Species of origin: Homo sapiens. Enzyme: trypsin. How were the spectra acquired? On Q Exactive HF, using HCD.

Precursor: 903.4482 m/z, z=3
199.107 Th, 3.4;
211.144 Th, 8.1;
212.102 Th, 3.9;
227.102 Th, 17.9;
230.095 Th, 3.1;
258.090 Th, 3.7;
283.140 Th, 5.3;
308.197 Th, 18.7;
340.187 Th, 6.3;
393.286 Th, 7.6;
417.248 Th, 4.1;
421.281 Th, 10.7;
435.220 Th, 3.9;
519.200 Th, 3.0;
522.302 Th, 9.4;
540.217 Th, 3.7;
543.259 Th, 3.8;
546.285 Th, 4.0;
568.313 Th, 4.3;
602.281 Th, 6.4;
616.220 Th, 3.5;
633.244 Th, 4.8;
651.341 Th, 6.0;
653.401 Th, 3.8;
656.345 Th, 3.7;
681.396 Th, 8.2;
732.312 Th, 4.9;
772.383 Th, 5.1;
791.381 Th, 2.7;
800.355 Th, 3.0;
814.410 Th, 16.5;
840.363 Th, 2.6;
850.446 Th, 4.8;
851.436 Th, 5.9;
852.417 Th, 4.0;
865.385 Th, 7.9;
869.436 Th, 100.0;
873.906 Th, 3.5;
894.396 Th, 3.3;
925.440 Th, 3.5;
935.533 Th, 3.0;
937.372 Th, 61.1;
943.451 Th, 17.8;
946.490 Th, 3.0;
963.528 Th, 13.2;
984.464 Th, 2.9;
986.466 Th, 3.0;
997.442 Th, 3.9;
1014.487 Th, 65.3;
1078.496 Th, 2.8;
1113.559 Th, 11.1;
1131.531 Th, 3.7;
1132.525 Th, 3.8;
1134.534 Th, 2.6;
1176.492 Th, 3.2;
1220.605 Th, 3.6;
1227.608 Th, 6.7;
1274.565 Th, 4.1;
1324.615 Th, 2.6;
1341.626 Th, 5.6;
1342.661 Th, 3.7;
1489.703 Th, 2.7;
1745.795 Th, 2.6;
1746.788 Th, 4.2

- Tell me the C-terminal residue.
  The residue is arginine (R).

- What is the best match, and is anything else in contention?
  LPPIPYPNAPC(cam)FNNVAEYESFLR, 99%

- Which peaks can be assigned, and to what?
  211.144 = b2; 283.140 = PNA internal; 308.197 = b3; 393.286 = a4; 421.281 = b4; 519.200 = PC(cam)FN internal; 522.302 = y4; 543.259 = PYPNA internal; 568.313 = PPIPY internal; 633.244 = PC(cam)FNN internal; 651.341 = y5; 653.401 = a6; 681.396 = b6; 732.312 = PC(cam)FNNV internal; 814.410 = y6; 925.440 = y7-H2O; 935.533 = a9; 943.451 = y7; 963.528 = b9; 1014.487 = y8; 1113.559 = y9; 1220.605 = b11; 1227.608 = y10; 1324.615 = y11-NH3; 1745.795 = y14; 1746.788 = y14 M+1

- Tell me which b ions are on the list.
  b2, b3, b4, b6, b9 and b11.

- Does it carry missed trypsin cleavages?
  There are none.

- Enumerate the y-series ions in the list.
  y4, y5, y6, y7, y8, y9, y10 and y14.

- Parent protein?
  U7 snRNA-associated Sm-like protein LSm11 (LSM11, P83369), residues 42 to 64.